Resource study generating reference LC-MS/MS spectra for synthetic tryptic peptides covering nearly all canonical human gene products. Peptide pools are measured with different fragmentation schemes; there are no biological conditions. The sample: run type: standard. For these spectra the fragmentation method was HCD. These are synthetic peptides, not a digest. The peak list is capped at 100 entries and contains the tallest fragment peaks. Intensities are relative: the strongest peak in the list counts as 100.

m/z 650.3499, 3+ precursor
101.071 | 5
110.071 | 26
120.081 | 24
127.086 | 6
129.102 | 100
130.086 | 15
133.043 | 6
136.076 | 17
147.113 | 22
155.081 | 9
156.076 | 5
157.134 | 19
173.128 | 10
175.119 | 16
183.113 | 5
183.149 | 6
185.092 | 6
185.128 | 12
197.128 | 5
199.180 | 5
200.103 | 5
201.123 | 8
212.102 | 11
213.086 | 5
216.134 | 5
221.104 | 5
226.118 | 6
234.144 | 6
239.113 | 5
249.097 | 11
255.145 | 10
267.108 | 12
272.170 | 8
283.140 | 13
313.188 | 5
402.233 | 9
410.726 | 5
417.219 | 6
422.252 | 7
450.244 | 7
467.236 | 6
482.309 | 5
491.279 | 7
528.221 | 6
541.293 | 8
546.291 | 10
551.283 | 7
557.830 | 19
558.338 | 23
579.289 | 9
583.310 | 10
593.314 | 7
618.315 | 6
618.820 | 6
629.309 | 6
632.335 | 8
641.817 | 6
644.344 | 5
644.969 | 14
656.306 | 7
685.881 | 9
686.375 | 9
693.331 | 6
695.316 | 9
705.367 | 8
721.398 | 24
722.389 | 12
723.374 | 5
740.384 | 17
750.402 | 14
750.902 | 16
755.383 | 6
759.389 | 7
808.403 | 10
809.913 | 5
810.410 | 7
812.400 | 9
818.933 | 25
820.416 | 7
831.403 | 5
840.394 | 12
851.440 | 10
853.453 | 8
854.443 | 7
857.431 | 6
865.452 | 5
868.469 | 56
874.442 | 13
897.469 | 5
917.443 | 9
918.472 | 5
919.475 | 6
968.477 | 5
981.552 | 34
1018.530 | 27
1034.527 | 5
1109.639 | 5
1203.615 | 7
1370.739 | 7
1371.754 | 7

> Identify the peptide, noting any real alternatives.
LAQHEGGFKLFYRPASK
Assignment confidence: high

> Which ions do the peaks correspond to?
101.071 → Q immonium
110.071 → H immonium
120.081 → F immonium
129.102 → y1-H2O
130.086 → y1-NH3
136.076 → Y immonium
147.113 → y1
157.134 → a2
185.128 → b2
200.103 → int AQ
216.134 → y2-H2O
234.144 → y2
239.113 → int HE-CO
249.097 → int HE-H2O
267.108 → int HE
313.188 → b3
402.233 → y4
422.252 → a4
450.244 → b4
467.236 → int FYR
491.279 → y8 2+
541.293 → b10 2+
546.291 → y14 3+
558.338 → y5
579.289 → b5
644.344 → p-H2O 3+
685.881 → y12 2+
693.331 → b7
721.398 → y6
750.402 → y13 2+
750.902 → y13 2+ 13C
810.410 → y14-NH3 2+
812.400 → a8
818.933 → y14 2+
840.394 → b8
851.440 → y7-NH3
868.469 → y7
874.442 → y15-NH3 2+
918.472 → y16 2+
981.552 → y8
1109.639 → y9
1370.739 → y12
1371.754 → y12 13C